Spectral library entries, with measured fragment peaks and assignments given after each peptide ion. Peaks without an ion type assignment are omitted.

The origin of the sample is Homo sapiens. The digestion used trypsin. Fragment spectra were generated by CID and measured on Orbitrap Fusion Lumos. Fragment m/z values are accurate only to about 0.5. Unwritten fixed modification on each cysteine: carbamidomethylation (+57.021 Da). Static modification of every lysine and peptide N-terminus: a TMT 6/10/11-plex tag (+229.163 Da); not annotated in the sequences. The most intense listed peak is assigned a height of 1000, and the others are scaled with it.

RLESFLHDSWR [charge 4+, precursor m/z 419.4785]
175.11=22 y1,
350.91=101 y5²⁺,
361.23=32 y2,
371.88=209 b7³⁺,
386.24=38 b1,
410.15=315 b8³⁺,
431.96=110 b5²⁺,
448.28=136 y3,
449.27=47 y3 iso1,
488.66=1000 b6²⁺,
524.49=34 y8²⁺,
545.28=29 y4-H2O,
563.28=283 y4
How sure: 0.99

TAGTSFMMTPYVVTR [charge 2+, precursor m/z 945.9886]
331.30=371 b1,
459.28=391 b3,
560.33=446 b4,
734.45=767 y6,
794.50=517 b6,
835.48=514 y7,
966.63=401 y8,
1056.50=571 b8,
1157.61=1000 b9,
1331.62=360 y11
How sure: 0.99